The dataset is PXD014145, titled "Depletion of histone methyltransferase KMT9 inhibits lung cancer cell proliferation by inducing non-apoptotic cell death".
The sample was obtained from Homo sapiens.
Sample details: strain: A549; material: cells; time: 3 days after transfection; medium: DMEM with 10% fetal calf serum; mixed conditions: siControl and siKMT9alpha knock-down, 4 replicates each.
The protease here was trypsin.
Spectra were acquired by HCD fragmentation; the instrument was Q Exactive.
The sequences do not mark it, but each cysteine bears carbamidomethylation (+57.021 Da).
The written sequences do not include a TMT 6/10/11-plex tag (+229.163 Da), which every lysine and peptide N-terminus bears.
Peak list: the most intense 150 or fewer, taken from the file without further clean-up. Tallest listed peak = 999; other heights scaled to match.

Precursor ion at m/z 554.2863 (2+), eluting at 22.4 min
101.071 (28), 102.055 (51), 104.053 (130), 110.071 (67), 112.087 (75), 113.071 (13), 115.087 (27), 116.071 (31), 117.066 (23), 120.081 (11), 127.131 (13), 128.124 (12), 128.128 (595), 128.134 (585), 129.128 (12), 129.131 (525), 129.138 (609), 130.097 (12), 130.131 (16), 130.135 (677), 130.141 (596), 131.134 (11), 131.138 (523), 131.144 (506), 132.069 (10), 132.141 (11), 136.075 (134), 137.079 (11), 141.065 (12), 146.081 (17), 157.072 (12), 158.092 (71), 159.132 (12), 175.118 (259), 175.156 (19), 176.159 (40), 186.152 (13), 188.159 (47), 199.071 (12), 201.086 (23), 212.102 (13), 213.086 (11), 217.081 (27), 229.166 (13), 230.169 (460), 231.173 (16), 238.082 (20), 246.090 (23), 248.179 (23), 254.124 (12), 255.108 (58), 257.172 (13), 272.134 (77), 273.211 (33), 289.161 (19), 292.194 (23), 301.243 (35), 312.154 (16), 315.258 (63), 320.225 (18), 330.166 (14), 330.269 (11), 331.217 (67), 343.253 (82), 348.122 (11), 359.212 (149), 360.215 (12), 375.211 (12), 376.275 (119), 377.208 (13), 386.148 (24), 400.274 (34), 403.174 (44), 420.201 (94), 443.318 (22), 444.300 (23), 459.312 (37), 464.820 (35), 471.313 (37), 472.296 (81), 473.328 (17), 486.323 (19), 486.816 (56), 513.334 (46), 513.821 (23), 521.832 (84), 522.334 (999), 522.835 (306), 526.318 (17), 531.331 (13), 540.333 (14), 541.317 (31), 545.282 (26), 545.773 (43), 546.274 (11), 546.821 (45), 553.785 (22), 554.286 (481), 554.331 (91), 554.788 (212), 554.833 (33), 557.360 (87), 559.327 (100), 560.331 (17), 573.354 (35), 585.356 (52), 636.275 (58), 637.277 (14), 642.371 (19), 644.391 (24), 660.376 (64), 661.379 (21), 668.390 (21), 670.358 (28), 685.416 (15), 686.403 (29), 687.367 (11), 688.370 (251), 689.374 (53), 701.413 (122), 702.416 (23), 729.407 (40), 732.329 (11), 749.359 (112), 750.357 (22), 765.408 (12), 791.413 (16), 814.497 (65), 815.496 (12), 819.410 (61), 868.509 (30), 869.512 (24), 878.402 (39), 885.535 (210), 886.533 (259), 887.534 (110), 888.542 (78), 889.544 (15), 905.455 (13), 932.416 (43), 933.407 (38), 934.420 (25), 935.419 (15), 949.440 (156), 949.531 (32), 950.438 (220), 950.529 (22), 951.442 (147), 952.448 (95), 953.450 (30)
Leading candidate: EISEMNR
Conf.: 0.99
Error: -1.1 ppm
Backbone bonds with an ion: 6 of 6
Specificity: one end was not made by the enzyme
What each peak is: 175.118 = y1 +R; 289.161 = y2 +N; 420.201 = y3 +M; 636.275 = y5 +SE; 749.359 = y6 +I; 359.212 = b1 +E; 472.296 = b2 +I; 559.327 = b3 +S; 688.370 = b4 +E; 819.410 = b5 +M; 158.092 = y1-NH3; 272.134 = y2-NH3; 403.174 = y3-NH3; 732.329 = y6-NH3; 541.317 = b3-H2O; 670.358 = b4-H2O; 331.217 = a1; 444.300 = a2; 531.331 = a3; 660.376 = a4; 791.413 = a5; 545.282 = precursor-H2O++; 545.773 = precursor-NH3++; 554.286 = precursor++; 312.154 = internal-ISE-H2O; 330.166 = internal-ISE; 348.122 = internal-SEM; 102.055 = imm. E; 104.053 = imm. M; 112.087 = imm. R-NH3; 230.169 = cleaved tag; 127.131 = reporter; 128.124 = reporter; 128.128 = reporter; 128.134 = reporter; 129.128 = reporter; 129.131 = reporter; 129.138 = reporter; 130.131 = reporter; 130.135 = reporter; 130.141 = reporter; 131.134 = reporter; 131.138 = reporter; 131.144 = reporter; 132.141 = reporter isotope; 231.173 = cleaved tag isotope; 360.215 = b1 isotope; 546.274 = precursor-NH3++ isotope; 554.788 = precursor++ isotope; 560.331 = b3 isotope; 637.277 = y5 isotope; 661.379 = a4 isotope; 689.374 = b4 isotope; 750.357 = y6 isotope